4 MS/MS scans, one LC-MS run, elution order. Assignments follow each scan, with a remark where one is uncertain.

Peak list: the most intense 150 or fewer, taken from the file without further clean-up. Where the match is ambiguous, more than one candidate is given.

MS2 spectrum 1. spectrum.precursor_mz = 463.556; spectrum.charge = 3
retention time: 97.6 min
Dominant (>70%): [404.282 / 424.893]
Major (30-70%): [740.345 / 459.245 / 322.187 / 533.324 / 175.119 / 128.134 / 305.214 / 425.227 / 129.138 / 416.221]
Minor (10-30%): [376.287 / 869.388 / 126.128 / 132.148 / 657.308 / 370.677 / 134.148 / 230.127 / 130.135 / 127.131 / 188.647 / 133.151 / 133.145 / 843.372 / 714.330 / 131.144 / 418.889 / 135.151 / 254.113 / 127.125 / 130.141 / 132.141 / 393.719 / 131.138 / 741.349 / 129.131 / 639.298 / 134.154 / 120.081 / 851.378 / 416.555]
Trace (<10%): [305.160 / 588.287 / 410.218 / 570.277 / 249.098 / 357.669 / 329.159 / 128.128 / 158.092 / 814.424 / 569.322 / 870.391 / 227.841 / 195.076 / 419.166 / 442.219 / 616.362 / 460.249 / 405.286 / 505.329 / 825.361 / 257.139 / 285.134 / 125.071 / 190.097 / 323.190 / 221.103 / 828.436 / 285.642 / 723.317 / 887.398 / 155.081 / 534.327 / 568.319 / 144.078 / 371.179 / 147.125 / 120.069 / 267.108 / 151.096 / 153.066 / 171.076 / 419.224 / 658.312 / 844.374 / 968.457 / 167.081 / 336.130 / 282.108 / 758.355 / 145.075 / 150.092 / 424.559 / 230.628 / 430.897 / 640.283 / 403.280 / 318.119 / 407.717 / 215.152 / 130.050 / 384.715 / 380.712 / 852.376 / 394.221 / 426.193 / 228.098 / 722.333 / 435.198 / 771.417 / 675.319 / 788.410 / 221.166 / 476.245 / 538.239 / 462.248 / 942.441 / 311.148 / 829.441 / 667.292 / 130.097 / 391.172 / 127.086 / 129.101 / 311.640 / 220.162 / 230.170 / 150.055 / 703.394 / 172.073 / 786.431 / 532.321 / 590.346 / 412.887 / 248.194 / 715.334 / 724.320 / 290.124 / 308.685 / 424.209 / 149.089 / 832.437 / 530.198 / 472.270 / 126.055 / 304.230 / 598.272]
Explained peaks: [(175.119, "y1 +R"), (322.187, "y2 +F"), (459.245, "y3 +H"), (230.127, "y3(2+)"), (588.287, "y4 +E"), (404.282, "b1 +(tmtpro)-V"), (533.324, "b2 +E"), (158.092, "y1-17"), (305.160, "y2-17"), (442.219, "y3-17"), (570.277, "y4-18"), (285.642, "y4-18(2+)"), (657.308, "y5-98"), (329.159, "y5-98(2+)"), (758.355, "y6-98"), (887.398, "y7-98"), (616.362, "b3-18"), (703.394, "b4-98"), (832.437, "b5-98"), (376.287, "a1"), (505.329, "a2"), (430.897, "p-98(3+)"), (249.098, "int(EH-18)"), (257.139, "int(HF-28)"), (267.108, "int(EH)"), (285.134, "int(HF)"), (120.081, "imm. F"), (305.214, "intact tag"), (126.128, "tag reporter"), (127.125, "tag reporter"), (127.131, "tag reporter"), (128.128, "tag reporter"), (128.134, "tag reporter"), (129.131, "tag reporter"), (129.138, "tag reporter"), (130.135, "tag reporter"), (130.141, "tag reporter"), (131.138, "tag reporter"), (131.144, "tag reporter"), (132.141, "tag reporter"), (132.148, "tag reporter"), (133.145, "tag reporter"), (133.151, "tag reporter"), (134.148, "tag reporter"), (134.154, "tag reporter"), (135.151, "tag reporter"), (230.628, "y3(2+)+i"), (323.190, "y2+i"), (405.286, "b1+i"), (460.249, "y3+i"), (534.327, "b2+i"), (658.312, "y5-98+i")]
Likeliest peptide: (tmtpro)-VETS(ph)EHFR
Confidence: 75%
Runners-up: (tmtpro)-VET(ph)SEHFR 25%
Protein: Lamina-associated polypeptide 2, isoforms beta/gamma (TMPO, P42167); Organism: Homo sapiens

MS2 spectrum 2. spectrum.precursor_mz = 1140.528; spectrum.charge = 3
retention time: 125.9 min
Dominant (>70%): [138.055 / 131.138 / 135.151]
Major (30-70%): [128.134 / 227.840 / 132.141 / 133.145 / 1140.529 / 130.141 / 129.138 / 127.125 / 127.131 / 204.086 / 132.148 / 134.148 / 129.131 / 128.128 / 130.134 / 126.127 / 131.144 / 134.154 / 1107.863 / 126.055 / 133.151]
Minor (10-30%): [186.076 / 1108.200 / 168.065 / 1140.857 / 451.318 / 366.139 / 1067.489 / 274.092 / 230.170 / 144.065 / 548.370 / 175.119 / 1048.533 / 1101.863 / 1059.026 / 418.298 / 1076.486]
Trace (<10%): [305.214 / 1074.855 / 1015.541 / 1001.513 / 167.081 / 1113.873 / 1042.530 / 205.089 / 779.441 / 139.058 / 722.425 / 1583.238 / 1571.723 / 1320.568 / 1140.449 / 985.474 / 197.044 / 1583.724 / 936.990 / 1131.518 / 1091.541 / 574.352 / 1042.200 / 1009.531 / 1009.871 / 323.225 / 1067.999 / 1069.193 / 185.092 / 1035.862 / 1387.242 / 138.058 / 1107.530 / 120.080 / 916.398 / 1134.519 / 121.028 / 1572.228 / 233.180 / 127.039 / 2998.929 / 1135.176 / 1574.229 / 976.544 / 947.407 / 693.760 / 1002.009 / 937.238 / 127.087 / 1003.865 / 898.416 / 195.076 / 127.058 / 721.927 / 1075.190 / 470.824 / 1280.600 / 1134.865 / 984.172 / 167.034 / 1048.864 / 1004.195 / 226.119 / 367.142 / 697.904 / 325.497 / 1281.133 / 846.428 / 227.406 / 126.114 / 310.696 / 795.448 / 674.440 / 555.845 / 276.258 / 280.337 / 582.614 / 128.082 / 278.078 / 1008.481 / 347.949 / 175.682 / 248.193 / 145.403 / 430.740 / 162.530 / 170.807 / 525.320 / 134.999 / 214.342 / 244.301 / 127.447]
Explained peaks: [(451.318, "y1 +K(tmtpro)"), (470.824, "y3(2+) +GK(tmtpro)"), (721.927, "y8(2+)"), (779.441, "y9(2+) +D"), (936.990, "y12(2+) +AED"), (1001.513, "y13(2+) +E"), (1059.026, "y14(2+) +D"), (418.298, "b1 +(tmtpro)-L"), (916.398, "b5"), (574.352, "b3-98"), (1320.568, "b9-98"), (1107.863, "p-98(3+)"), (1134.519, "p-18(3+)"), (1140.529, "p(3+)"), (305.214, "intact tag"), (126.127, "tag reporter"), (127.125, "tag reporter"), (127.131, "tag reporter"), (128.128, "tag reporter"), (128.134, "tag reporter"), (129.131, "tag reporter"), (129.138, "tag reporter"), (130.134, "tag reporter"), (130.141, "tag reporter"), (131.138, "tag reporter"), (131.144, "tag reporter"), (132.141, "tag reporter"), (132.148, "tag reporter"), (133.145, "tag reporter"), (133.151, "tag reporter"), (134.148, "tag reporter"), (134.154, "tag reporter"), (135.151, "tag reporter"), (1002.009, "y13(2+)+i"), (1108.200, "p-98(3+)+i"), (1140.857, "p(3+)+i")]
Likeliest peptide: (tmtpro)-LSS(ph)EDEEEDEAEDDQSEASGK(tmtpro)K(tmtpro)
Confidence: 65%
Runners-up: (tmtpro)-LS(ph)SEDEEEDEAEDDQSEASGK(tmtpro)K(tmtpro) 30%
Protein: Neuroguidin (NGDN, Q8NEJ9); Organism: Homo sapiens

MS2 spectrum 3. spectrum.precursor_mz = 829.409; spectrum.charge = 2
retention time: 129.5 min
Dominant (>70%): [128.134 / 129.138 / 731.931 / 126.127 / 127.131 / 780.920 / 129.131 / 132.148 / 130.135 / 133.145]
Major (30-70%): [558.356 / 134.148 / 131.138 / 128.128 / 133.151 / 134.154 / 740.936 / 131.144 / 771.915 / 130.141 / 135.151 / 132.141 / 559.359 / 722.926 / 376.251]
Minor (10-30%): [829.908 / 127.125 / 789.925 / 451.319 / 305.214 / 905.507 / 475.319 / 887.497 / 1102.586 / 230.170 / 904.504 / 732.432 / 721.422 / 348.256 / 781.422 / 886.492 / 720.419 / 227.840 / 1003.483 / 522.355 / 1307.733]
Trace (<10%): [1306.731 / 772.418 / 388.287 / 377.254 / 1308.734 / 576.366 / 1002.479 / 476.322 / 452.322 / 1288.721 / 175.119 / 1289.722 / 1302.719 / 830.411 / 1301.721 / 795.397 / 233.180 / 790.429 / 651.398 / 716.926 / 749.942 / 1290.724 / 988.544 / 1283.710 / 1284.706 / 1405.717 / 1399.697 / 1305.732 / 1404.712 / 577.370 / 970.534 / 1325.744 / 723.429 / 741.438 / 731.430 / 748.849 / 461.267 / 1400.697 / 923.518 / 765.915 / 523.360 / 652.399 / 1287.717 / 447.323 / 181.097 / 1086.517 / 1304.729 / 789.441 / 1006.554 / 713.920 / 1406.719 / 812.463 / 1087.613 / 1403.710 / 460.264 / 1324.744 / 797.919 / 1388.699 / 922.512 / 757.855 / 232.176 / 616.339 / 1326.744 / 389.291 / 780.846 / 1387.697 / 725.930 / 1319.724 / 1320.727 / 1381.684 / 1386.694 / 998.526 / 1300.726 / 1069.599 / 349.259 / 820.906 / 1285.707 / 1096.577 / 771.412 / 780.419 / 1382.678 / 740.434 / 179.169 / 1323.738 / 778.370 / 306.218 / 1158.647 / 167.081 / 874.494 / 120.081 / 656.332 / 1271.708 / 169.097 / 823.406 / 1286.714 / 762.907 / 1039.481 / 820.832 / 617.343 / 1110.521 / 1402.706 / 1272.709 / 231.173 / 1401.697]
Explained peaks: [(451.319, "y1 +K(tmtpro)"), (522.355, "y2 +A"), (651.398, "y3 +E"), (1002.479, "y6 +PSS(ph)"), (376.251, "b1 +(tmtpro)-A"), (475.319, "b2 +V"), (656.332, "b3 +T(ph)"), (720.419, "y4-98"), (904.504, "y6-98"), (558.356, "b3-98"), (348.256, "a1"), (447.323, "a2"), (780.419, "p-98(2+)"), (305.214, "intact tag"), (126.127, "tag reporter"), (127.125, "tag reporter"), (127.131, "tag reporter"), (128.128, "tag reporter"), (128.134, "tag reporter"), (129.131, "tag reporter"), (129.138, "tag reporter"), (130.135, "tag reporter"), (130.141, "tag reporter"), (131.138, "tag reporter"), (131.144, "tag reporter"), (132.141, "tag reporter"), (132.148, "tag reporter"), (133.145, "tag reporter"), (133.151, "tag reporter"), (134.148, "tag reporter"), (134.154, "tag reporter"), (135.151, "tag reporter"), (306.218, "intact tag+i"), (349.259, "a1+i"), (377.254, "b1+i"), (452.322, "y1+i"), (476.322, "b2+i"), (523.360, "y2+i"), (559.359, "b3-98+i"), (652.399, "y3+i")]
Likeliest peptide: (tmtpro)-AVT(ph)PSS(ph)EAK(tmtpro)
Confidence: 90%
Runners-up: (tmtpro)-AVT(ph)PS(ph)SEAK(tmtpro) 5%
PTMs: a TMTpro tag on the N-terminus, phosphorylation on T3, phosphorylation on S6 and a TMTpro tag on K9; Monoisotopic mass: 1656.8022 Da; Protein: Ataxin-2 (ATXN2, Q99700); Organism: Homo sapiens

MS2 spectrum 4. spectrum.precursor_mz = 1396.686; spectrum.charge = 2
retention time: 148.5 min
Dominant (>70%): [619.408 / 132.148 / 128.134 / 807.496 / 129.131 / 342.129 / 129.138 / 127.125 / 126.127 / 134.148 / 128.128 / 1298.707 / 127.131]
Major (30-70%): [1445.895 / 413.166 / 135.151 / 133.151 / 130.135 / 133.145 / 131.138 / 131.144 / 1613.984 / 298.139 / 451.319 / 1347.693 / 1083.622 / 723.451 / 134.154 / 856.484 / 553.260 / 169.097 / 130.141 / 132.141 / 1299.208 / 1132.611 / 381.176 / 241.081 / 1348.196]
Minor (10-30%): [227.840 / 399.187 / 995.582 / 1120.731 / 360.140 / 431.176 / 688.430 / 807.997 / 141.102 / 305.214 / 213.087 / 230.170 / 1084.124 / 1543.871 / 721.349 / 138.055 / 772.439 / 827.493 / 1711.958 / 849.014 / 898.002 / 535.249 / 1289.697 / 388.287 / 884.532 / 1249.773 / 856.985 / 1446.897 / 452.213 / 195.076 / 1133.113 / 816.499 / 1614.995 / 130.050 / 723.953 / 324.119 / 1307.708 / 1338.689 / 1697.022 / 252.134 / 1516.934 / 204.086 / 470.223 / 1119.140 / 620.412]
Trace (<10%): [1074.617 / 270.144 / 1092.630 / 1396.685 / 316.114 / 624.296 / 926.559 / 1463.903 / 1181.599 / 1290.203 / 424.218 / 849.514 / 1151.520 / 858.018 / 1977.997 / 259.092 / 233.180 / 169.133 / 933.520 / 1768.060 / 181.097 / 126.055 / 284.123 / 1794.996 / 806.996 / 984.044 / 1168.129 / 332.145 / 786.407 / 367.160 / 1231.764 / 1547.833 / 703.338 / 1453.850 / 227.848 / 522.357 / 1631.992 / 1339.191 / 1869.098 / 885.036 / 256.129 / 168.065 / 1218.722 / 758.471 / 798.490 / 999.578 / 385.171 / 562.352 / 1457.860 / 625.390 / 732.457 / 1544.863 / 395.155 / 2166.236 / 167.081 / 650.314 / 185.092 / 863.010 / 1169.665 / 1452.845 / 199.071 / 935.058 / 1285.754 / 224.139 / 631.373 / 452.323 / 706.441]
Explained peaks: [(451.319, "y1 +K(tmtpro)"), (522.357, "y2 +A"), (619.408, "y3 +P"), (786.407, "y4 +S(ph)"), (1543.871, "y8"), (1711.958, "y10 +PA"), (856.484, "y10(2+)"), (1181.599, "y16(2+)"), (259.092, "b2 +(ac)-SE"), (360.140, "b3 +T"), (431.176, "b4 +A"), (688.430, "y4-98"), (1120.731, "y5-98"), (1249.773, "y6-98"), (1445.895, "y8-98"), (1516.934, "y9-98"), (1613.984, "y10-98"), (807.496, "y10-98(2+)"), (1794.996, "y11-98"), (898.002, "y11-98(2+)"), (933.520, "y12-98(2+)"), (984.044, "y13-98(2+)"), (1132.611, "y16-98(2+)"), (1168.129, "y17-98(2+)"), (241.081, "b2-18"), (342.129, "b3-18"), (413.166, "b4-18"), (1151.520, "b12-98"), (332.145, "a3"), (1347.693, "p-98(2+)"), (1396.685, "p(2+)"), (141.102, "int(AP-28)"), (169.097, "int(AP)"), (252.134, "int(TAP-18)"), (270.144, "int(TAP)"), (298.139, "int(PAE)"), (399.187, "int(ETAP)"), (470.223, "int(PAETA)"), (562.352, "int(EK(tmtpro))"), (758.471, "int(PVEK(tmtpro))"), (926.559, "int(PAPVEK(tmtpro))"), (305.214, "intact tag"), (126.127, "tag reporter"), (127.125, "tag reporter"), (127.131, "tag reporter"), (128.128, "tag reporter"), (128.134, "tag reporter"), (129.131, "tag reporter"), (129.138, "tag reporter"), (130.135, "tag reporter"), (130.141, "tag reporter"), (131.138, "tag reporter"), (131.144, "tag reporter"), (132.141, "tag reporter"), (132.148, "tag reporter"), (133.145, "tag reporter"), (133.151, "tag reporter"), (134.148, "tag reporter"), (134.154, "tag reporter"), (135.151, "tag reporter"), (452.323, "y1+i"), (620.412, "y3+i"), (807.997, "y10-98(2+)+i"), (856.985, "y10(2+)+i"), (1133.113, "y16-98(2+)+i"), (1348.196, "p-98(2+)+i"), (1446.897, "y8-98+i"), (1544.863, "y8+i"), (1614.995, "y10-98+i")]
Likeliest peptide: (ac)-SETAPAETAT(ph)PAPVEK(tmtpro)S(ph)PAK(tmtpro)
Confidence: 98%
PTMs: acetylation on the N-terminus, phosphorylation on T10, a TMTpro tag on K16, phosphorylation on S17 and a TMTpro tag on K20; Monoisotopic mass: 2791.3579 Da; Protein: Histone H1.5 (H1-5, P16401); Organism: Homo sapiens

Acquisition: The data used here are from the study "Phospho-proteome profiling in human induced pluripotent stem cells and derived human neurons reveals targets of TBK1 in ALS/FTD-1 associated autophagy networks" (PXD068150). Sampled organism(s): Homo sapiens. Sample conditions: method: TMTpro 18-plex, Orbitrap HCD MS2. Digest: trypsin. Which fragmentation method? HCD.